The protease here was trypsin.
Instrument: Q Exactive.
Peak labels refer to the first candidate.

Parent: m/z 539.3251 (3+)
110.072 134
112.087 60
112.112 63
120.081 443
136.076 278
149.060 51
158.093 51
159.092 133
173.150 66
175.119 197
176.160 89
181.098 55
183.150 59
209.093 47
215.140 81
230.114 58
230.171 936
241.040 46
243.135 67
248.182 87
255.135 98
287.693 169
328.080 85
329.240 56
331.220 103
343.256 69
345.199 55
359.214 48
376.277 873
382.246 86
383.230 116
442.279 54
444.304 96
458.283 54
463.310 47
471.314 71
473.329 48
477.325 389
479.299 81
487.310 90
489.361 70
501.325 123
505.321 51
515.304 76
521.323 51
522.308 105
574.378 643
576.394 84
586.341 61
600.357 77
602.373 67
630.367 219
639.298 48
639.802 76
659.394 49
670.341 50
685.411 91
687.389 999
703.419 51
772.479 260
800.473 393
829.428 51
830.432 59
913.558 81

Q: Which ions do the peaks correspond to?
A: {"y_1 +K[TMT6plex]": 376.277, "y_2 +T": 477.325, "y_3 +P": 574.378, "y_3²⁺": 287.693, "y_4 +E": 703.419, "b_1 +[TMT6plex]-T": 331.220, "b_2 +L": 444.304, "b_3 +G": 501.325, "b_4 +E": 630.367, "b_5 +G": 687.389, "b_6 +I": 800.473, "b_7 +L": 913.558, "y_4-H2O": 685.411, "a_3": 473.329, "a_4": 602.373, "a_5": 659.394, "a_6": 772.479, "internal LE-CO": 215.140, "internal LE": 243.135, "whole tag": 230.171}

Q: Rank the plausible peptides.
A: [TMT6plex]-TLGEGILEPTK[TMT6plex] (99%)